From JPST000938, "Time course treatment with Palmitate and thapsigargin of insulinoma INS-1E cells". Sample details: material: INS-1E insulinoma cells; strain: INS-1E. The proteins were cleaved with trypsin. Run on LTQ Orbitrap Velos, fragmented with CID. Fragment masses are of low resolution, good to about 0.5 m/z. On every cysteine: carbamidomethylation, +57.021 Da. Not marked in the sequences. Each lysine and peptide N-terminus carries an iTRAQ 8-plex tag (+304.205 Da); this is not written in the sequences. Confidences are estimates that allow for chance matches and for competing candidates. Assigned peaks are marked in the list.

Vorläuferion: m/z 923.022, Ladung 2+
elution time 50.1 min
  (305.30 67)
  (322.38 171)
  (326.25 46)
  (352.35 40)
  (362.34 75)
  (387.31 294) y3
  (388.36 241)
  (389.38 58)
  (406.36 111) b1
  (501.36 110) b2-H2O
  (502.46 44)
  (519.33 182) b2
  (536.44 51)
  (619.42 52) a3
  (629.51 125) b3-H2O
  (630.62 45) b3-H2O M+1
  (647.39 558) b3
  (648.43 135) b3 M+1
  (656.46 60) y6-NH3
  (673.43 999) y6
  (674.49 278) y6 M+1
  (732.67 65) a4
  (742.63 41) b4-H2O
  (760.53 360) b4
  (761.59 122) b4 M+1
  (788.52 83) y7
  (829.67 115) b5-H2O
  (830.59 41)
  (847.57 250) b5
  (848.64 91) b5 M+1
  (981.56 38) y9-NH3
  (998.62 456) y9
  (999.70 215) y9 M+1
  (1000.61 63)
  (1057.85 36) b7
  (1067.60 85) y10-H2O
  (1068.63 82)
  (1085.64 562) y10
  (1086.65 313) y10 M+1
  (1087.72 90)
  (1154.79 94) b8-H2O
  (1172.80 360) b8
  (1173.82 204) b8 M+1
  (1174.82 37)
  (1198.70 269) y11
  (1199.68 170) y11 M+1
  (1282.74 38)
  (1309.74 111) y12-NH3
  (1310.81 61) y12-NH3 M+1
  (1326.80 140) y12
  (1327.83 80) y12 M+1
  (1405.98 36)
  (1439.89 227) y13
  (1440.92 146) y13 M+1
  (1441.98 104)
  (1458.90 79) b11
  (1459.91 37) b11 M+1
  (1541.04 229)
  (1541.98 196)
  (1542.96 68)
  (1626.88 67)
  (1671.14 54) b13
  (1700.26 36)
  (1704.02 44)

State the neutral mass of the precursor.
Result 1844.029 Da; calc: (m/z − 1.00728) × 2.

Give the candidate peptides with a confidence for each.
TLQISPLDNGDLVR
Certainty: 99%

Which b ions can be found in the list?
b1, b2, b3, b4, b5, b7, b8, b11 and b13.